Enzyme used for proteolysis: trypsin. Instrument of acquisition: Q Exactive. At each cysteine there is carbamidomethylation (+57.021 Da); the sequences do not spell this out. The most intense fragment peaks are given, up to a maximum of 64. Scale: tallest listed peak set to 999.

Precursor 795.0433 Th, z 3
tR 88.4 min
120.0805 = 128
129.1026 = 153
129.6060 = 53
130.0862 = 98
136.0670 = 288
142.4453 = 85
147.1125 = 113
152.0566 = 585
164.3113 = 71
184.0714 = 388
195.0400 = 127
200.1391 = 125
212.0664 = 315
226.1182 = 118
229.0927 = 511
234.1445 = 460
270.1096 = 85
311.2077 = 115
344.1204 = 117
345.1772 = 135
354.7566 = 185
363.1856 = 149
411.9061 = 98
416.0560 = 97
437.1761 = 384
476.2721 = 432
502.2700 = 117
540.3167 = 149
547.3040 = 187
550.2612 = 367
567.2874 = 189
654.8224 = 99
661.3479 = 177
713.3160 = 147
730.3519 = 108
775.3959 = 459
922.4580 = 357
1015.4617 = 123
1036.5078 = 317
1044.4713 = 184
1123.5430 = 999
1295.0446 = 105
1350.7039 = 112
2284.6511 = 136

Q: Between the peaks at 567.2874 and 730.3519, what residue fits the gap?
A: The residue mass of tyrosine (Y) is 163.0633, which matches the gap of 163.0645.

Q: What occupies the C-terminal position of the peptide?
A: Lysine, i.e. K.

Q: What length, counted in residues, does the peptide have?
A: Its length is 22 residues.

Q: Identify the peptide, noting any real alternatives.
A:
#1 NNPAGLYSSENISNFNNALESK [99%]

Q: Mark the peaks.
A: F immonium 120.0805, y1-H2O 129.1026, y1-NH3 130.0862, y1 147.1125, b2-NH3 212.0664, internal PAG 226.1182, b2 229.0927, y2 234.1445, y3-H2O 345.1772, y3 363.1856, b5-NH3 437.1761, y4 476.2721, y5 547.3040, b6-NH3 550.2612, b6 567.2874, y6 661.3479, b7-NH3 713.3160, b7 730.3519, y7 775.3959, y8 922.4580, b10-H2O 1015.4617, y9 1036.5078, y10 1123.5430

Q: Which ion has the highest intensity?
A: Assignment for m/z 1123.5430: y10, i.e. the last 10 residues (SNFNNALESK), charge 1+.